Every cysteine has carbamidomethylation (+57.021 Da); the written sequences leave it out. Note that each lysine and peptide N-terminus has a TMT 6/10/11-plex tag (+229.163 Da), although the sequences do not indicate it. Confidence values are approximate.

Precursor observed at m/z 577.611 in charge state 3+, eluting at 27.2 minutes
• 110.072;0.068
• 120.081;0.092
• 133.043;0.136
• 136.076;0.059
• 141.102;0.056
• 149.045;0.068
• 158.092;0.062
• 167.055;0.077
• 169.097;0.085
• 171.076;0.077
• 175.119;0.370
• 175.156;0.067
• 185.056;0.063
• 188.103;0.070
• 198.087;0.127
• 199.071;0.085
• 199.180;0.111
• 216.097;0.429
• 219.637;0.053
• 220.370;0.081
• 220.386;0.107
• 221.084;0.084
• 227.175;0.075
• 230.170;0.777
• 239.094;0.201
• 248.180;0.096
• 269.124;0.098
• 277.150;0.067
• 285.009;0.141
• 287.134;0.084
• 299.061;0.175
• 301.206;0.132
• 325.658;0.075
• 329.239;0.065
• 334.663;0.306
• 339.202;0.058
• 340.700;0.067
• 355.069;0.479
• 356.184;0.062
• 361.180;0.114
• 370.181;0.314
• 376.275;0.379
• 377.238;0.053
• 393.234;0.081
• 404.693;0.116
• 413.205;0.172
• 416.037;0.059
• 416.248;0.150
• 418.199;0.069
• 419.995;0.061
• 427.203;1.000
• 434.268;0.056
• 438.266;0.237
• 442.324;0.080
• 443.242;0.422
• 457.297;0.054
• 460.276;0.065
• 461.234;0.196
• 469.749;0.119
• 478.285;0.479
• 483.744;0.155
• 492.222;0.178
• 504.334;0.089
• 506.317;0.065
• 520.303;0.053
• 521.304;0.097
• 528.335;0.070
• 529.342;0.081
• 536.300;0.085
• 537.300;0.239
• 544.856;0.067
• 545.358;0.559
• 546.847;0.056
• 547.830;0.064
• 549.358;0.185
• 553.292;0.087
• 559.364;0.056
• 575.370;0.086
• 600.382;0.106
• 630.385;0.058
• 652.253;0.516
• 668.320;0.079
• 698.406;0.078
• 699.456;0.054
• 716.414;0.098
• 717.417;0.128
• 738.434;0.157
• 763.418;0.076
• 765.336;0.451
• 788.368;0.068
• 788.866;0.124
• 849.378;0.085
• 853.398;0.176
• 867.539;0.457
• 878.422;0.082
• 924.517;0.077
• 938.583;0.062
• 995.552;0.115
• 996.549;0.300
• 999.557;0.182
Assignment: AHN[Deamidated]DANILCMGER (confidence 0.99)
Modifications: deamidation on N3
Elemental formula: C67[13C]4H116N21[15N]O24S2
Monoisotopic mass: 1729.8079 Da
Cleavages seen: 11 of 12
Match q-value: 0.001
Observed mass: 1729.811 Da
Residues the ladder does not order: G11-E12
Identified fragments: imm. H = 110.07, imm. C(cam) = 133.04, y1-NH3 = 158.09, y1 = 175.12, b2++ = 219.64, intact tag = 230.17, b3++ = 277.15, y2-NH3 = 287.13, b1 = 301.21, b4-H2O++ = 325.66, b4++ = 334.66, y3 = 361.18, b5++ = 370.18, b6-H2O++ = 418.20, b6++ = 427.20, b2 = 438.27, b7++ = 483.74, y4 = 492.22, b3 = 553.29, y5 = 652.25, b4 = 668.32, y6 = 765.34, b6 = 853.40, y7 = 878.42

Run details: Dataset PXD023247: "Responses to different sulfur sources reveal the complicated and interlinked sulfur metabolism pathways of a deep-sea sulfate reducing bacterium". The analysed material came from Oceanidesulfovibrio marinus. Conditions of this sample: run type: fraction series; strain: CS1; material: cells. Digest: trypsin. For these measurements the instrument was Q Exactive Plus and fragmentation was done by HCD.